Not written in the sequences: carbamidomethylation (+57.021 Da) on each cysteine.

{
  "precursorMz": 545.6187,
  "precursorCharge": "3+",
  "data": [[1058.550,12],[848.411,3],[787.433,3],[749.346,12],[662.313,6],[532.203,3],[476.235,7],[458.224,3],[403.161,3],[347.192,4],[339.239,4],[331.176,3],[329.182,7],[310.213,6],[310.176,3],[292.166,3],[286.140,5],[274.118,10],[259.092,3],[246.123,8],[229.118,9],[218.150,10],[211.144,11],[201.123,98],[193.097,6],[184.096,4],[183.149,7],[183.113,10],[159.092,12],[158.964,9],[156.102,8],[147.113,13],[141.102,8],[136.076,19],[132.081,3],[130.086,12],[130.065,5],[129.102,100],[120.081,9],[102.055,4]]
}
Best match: DLGYKPLVSWEEAK (confidence 0.99)
Mods: none
Formula: C76H115N17O23
Monoisotopic mass: 1633.8352 Da
Error: -0.6 ppm
Matched intensity: 86%
Bonds covered: 10 of 13
Precursor neutral mass: 1633.834 Da
Order not fixed by the main ion series: D1-L2, Y4-K5, P6-L7
Fragment assignments: 147.113 -> y1, 218.150 -> y2, 347.192 -> y3, 476.235 -> y4, 662.313 -> y5, 749.346 -> y6, 848.411 -> y7, 1058.550 -> y9, 229.118 -> b2, 286.140 -> b3, 787.433 -> b7, 129.102 -> y1-18, 130.086 -> y1-17, 329.182 -> y3-18, 458.224 -> y4-18, 201.123 -> a2, 183.149 -> internal-PL-28, 211.144 -> internal-PL, 246.123 -> internal-SW-28, 259.092 -> internal-EE, 274.118 -> internal-SW, 292.166 -> internal-YK, 310.213 -> internal-PLV, 339.239 -> internal-KPL, 403.161 -> internal-SWE, 532.203 -> internal-SWEE, 102.055 -> imm(E), 136.076 -> imm(Y), 159.092 -> imm(W)

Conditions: organism=Rattus norvegicus. The sample: method: nanoLC-MS/MS, data-dependent acquisition, label-free. The protease used was trypsin.